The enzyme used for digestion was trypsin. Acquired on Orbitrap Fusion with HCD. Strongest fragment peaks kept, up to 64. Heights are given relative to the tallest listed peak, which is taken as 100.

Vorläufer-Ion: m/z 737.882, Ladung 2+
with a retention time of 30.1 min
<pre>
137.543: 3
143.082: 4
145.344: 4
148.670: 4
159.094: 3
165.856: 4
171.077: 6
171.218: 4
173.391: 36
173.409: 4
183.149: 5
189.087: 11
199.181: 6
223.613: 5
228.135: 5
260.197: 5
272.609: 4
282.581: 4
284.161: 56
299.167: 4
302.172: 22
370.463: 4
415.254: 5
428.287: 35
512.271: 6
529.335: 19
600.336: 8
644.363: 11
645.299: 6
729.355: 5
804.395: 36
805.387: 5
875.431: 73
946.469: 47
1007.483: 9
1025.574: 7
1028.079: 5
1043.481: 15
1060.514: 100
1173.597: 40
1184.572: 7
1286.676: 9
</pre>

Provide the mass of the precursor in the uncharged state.
Applying (m/z − 1.00728) × 2 yields 1473.749 Da.

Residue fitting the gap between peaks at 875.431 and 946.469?
Observed difference: 71.038. Matching residue: alanine (A). Residue mass: 71.037.

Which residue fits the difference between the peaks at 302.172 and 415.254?
The distance between the peaks is 113.082, which fits the residue mass of leucine or isoleucine (L/I), 113.084.

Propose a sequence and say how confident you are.
STLLNAAC[Carbamidomethyl]DTPALK [almost certain, 99%]

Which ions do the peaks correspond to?
143.082	int AA
171.077	b2-H2O
189.087	b2
228.135	int LN
260.197	y2
284.161	b3-H2O
302.172	b3
415.254	b4
428.287	y4
512.271	b5-NH3
529.335	y5
600.336	b6
644.363	y6
804.395	y7
875.431	y8
946.469	y9
1043.481	y10-NH3
1060.514	y10
1173.597	y11
1286.676	y12

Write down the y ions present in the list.
y2, y4, y5, y6, y7, y8, y9, y10, y11 and y12.